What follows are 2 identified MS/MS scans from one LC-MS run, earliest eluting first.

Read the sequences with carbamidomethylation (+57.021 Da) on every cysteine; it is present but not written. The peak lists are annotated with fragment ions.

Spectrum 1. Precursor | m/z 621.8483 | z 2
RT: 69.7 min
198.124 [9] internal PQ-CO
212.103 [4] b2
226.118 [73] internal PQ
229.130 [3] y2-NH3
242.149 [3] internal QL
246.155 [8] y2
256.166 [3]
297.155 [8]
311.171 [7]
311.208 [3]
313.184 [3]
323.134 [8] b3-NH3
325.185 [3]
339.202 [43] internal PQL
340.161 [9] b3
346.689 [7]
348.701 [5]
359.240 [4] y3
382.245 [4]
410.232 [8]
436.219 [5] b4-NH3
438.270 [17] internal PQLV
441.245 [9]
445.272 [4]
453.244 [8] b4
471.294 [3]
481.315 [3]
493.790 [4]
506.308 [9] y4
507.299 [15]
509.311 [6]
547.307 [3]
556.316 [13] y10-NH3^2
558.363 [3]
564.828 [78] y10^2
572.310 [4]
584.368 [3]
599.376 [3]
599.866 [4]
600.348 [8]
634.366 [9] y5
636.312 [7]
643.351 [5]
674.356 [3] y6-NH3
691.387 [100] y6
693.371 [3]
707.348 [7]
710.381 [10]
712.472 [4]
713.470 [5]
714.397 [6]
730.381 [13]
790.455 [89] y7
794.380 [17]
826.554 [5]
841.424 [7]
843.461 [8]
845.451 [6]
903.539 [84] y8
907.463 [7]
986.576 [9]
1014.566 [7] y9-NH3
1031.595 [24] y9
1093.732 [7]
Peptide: [+43.0058]-APQLVGQFIAR
Probability correct: 99%
Could also be: none found
Mass error: -4.8 ppm | Backbone bonds with an ion: 9 of 10 | Neutral mass: 1241.682 Da

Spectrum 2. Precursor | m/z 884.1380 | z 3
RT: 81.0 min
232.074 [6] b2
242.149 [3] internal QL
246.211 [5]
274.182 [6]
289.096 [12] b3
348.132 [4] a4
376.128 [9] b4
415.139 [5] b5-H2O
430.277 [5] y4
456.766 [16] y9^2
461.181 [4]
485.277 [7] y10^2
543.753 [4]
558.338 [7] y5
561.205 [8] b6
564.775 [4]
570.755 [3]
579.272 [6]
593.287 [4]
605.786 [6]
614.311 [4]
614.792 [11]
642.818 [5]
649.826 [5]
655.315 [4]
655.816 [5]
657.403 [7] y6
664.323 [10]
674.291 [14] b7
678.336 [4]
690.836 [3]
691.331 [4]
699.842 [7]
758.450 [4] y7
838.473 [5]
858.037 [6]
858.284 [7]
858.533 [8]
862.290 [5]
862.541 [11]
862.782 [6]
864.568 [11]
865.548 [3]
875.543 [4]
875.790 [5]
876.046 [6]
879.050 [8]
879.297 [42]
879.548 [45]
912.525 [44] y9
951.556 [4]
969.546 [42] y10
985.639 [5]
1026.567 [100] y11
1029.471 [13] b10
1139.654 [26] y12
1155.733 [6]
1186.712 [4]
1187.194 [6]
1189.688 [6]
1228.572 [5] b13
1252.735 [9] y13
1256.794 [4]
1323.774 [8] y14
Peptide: [+43.0058]-GMGSGQLQNLGAAVAILGGPGTVQGVVR
Probability correct: 99%
Could also be: none found
Mass error: -3.7 ppm | Backbone bonds with an ion: 17 of 27 | Neutral mass: 2649.392 Da

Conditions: Biological source: Homo sapiens. The sample: strain: BT-474; material: cultured breast cancer cells; extract: full proteome, hydrophilic strong anion exchange fractionation; fraction: 1. Digested with trypsin. Spectra were acquired by HCD fragmentation.